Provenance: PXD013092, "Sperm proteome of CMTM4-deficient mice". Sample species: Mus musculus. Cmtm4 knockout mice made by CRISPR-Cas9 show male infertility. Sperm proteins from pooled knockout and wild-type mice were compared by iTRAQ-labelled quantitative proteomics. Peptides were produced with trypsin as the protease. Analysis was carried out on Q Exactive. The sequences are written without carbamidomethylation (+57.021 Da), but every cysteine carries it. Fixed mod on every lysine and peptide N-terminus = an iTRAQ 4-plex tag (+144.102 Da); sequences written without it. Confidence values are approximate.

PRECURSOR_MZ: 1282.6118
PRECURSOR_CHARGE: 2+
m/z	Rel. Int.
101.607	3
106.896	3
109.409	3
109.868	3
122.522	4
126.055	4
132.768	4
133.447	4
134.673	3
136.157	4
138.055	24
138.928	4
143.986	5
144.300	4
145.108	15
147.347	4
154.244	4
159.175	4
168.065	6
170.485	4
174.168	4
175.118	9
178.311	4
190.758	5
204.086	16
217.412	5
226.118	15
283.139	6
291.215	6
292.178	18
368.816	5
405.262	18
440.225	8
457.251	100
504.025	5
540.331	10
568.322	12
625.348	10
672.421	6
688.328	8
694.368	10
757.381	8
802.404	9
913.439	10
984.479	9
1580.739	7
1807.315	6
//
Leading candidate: FLYGCQAPTICFVYQDPQGR
ID confidence: 0.90
Formula: C113[13C]3H170N29[15N]O32S2; Calculated monoisotopic mass: 2563.2110 Da; Bonds covered: 8 of 19; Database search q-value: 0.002; Protein: DNA damage-binding protein 1 (Ddb1, Q3U1J4); Protein positions: 169-188; Neutral mass: 2563.209 Da; Order not shown by the fragments: C5-Q6, P8-D16, P17-G19
Fragment annotation:
* 145.108 = tag ion
* 175.118 = y1
* 226.118 = int PQ
* 283.139 = int PQG
* 292.178 = b1
* 405.262 = b2
* 440.225 = y4-NH3
* 457.251 = y4
* 540.331 = a3
* 568.322 = b3
* 625.348 = b4
* 913.439 = b6
* 984.479 = b7
* 1580.739 = y13